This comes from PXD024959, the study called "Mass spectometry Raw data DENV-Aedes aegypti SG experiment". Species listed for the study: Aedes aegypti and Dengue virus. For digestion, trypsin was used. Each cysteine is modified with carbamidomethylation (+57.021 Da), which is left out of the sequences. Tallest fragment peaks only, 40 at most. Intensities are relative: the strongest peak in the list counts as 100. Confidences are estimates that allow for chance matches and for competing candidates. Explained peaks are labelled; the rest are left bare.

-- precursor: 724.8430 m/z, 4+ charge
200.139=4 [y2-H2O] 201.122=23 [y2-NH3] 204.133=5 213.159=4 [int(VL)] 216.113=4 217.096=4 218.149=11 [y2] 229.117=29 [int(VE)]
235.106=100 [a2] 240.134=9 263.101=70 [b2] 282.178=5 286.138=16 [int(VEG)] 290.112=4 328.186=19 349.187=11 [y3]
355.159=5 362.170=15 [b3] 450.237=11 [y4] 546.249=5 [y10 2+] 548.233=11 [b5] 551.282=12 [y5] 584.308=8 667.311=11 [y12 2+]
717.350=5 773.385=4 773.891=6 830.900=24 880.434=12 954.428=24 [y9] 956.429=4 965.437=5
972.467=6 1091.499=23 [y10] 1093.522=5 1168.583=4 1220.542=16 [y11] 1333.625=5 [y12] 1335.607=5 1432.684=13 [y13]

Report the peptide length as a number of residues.
It has 27 residues.

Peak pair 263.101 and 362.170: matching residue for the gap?
Observed difference: 99.069. Matching residue: valine (V). Residue mass: 99.068.

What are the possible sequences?
DFVEGTSGATWVDVVLEHGSCVTTMAK
ID confidence: 99%
Lower-ranked matches: none close